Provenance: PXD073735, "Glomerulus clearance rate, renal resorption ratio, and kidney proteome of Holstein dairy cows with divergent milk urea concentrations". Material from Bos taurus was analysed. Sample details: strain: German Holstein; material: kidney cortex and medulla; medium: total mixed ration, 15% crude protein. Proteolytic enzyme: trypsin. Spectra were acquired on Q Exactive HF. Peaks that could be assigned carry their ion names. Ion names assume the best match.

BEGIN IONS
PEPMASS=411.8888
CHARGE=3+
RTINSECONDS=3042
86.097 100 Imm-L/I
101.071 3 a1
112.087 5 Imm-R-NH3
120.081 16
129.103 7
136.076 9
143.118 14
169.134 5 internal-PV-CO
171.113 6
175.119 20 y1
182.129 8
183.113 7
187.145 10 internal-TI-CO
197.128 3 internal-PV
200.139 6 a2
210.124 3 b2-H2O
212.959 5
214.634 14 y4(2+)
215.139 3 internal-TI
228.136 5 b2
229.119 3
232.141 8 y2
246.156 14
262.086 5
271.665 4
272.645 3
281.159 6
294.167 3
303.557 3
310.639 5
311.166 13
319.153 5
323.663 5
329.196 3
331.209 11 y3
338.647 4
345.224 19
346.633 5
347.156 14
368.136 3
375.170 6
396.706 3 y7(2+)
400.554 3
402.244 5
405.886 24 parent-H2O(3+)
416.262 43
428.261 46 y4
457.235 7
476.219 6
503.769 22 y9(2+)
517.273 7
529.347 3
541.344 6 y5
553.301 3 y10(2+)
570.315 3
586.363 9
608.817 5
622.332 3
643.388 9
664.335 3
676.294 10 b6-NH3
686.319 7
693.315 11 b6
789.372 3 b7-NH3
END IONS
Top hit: QVTINDLPVGR + a sodium ion in place of a proton (+21.982 Da) (site open)
Match confidence: 90%
Organism: Bos taurus
Measured neutral mass: 1232.645 Da